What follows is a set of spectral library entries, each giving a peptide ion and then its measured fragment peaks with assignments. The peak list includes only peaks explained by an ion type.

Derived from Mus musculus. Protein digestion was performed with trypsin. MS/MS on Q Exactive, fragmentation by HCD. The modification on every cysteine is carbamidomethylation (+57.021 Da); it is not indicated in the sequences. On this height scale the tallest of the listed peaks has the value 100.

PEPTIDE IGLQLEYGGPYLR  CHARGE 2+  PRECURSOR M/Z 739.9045
> 1195.613 (23) = y10
> 1067.549 (84) = y9
> 954.468 (100) = y8
> 825.423 (100) = y7
> 662.363 (58) = y6
> 605.337 (22) = y5
> 299.170 (28) = internal-GLQ
> 212.102 (17) = internal-GGP
> 175.118 (52) = y1
> 171.112 (40) = b2
> 143.117 (21) = a2
> 136.075 (54) = imm Y
> 102.055 (18) = imm E
P(correct): 99%

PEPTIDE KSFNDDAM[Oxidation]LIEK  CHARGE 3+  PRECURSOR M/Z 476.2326
> 778.331 (20) = b7
> 707.297 (30) = b6
> 656.398 (14) = y6-CH4SO
> 649.359 (19) = y5
> 592.272 (20) = b5
> 585.360 (14) = y5-CH4SO
> 502.323 (59) = y4
> 460.219 (18) = b4-NH3
> 389.238 (41) = y3
> 276.155 (58) = y2
> 258.144 (63) = y2-H2O
> 147.112 (65) = y1
> 130.086 (43) = y1-NH3
> 129.102 (100) = y1-H2O
> 120.081 (71) = imm F
> 102.055 (19) = imm E
P(correct): 99%